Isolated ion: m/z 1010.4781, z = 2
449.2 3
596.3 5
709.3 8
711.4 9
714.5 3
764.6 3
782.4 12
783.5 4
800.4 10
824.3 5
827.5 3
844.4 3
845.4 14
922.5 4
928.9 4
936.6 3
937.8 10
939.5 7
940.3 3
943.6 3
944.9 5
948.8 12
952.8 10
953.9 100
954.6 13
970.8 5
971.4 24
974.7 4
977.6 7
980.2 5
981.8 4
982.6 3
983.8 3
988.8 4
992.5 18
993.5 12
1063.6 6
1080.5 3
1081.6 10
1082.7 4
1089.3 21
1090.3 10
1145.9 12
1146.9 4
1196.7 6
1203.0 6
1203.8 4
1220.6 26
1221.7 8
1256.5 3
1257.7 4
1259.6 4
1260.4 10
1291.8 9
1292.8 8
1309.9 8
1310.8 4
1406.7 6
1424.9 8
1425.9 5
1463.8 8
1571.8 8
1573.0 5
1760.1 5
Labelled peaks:
449.2	y4
711.4	y6
782.4	b7-H2O
800.4	b7
824.3	y7
922.5	y8-NH3
939.5	y8
940.3	y8 M+1
992.5	b9-H2O or y9-H2O
1063.6	b10-H2O
1081.6	b10
1082.7	b10 M+1
1196.7	b11
1220.6	y11
1221.7	y11 M+1
1291.8	y12 or b12-H2O
1309.9	b12
1310.8	b12 M+1
1424.9	b13
1425.9	b13 M+1
1463.8	y14
1571.8	b14
1573.0	b14 M+1
1760.1	b16
Putative peptide: EKLWGDAPLADLDFGMNQ
Chance of being right: 99%
Also possible: none in contention
PTMs: none
Chemical formula: C90H134N22O29S
Calculated mass: 2018.9408 Da
Source protein: Ribosomal silencing factor RsfS (rsfS, P54457)
Protein positions: 101-118
Taxon: Bacillus subtilis
Measured neutral mass: 2018.942 Da
Termini: one end was not made by the enzyme
Residues whose order the peaks leave open: E1-W4, G5-A7, P8-A10, G15-M16, N17-Q18

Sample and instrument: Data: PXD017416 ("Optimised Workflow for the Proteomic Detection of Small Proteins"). In terms of species, the sample is from Bacillus subtilis subsp. subtilis str. 168. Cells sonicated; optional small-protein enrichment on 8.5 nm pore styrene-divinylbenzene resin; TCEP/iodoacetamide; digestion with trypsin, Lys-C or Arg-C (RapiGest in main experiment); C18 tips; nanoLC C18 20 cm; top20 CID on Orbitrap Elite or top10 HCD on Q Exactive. Sample details: strain: 168 trp+; material: cells (intracellular proteins); extract: Arg-C digest; method: LTQ Orbitrap Elite, CID. Protease used: trypsin. Fragmentation: CID. Expect fragment mass errors of up to 0.5 m/z.